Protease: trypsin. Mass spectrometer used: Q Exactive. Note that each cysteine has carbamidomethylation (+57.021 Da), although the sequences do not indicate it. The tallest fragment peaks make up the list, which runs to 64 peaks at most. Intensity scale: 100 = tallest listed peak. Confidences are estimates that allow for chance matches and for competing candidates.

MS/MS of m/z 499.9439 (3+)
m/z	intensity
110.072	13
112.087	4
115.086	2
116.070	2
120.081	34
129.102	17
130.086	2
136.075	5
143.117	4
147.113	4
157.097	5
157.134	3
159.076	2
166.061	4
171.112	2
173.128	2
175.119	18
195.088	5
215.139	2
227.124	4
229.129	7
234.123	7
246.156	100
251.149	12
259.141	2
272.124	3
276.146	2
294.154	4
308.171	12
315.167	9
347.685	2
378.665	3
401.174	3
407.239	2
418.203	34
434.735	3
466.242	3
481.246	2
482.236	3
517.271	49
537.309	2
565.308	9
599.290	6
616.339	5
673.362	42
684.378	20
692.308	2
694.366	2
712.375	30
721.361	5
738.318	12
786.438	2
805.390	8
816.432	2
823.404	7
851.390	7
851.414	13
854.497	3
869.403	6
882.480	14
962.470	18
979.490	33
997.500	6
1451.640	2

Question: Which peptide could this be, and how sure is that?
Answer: IHGVTGFLGVVGDAR, confident, 99%

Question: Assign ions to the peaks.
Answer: 110.072 immonium H | 112.087 immonium R-17 | 120.081 immonium F | 129.102 internal GV-28 | 143.117 internal LG-28 | 157.097 internal GV | 159.076 internal TG | 171.112 internal LG | 175.119 y1 | 195.088 internal HG | 229.129 y2-17 | 246.156 y2 | 251.149 b2 | 259.141 y5^2 | 272.124 internal VGD | 294.154 internal HGV | 308.171 b3 | 315.167 internal GVTG | 347.685 b7-18^2 | 401.174 y4-17 | 407.239 b4 | 418.203 y4 | 517.271 y5 | 537.309 a6 | 565.308 b6 | 616.339 y6 | 673.362 y7 | 684.378 a7 | 694.366 b7-18 | 712.375 b7 | 786.438 y8 | 882.480 b9

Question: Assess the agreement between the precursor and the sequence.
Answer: m/z calculated: 499.9439. Resulting error: -0.1 ppm.

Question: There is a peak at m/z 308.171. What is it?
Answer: The peak at m/z 308.171 is the ion b3, which here means the first 3 residues (IHG), charge 1+.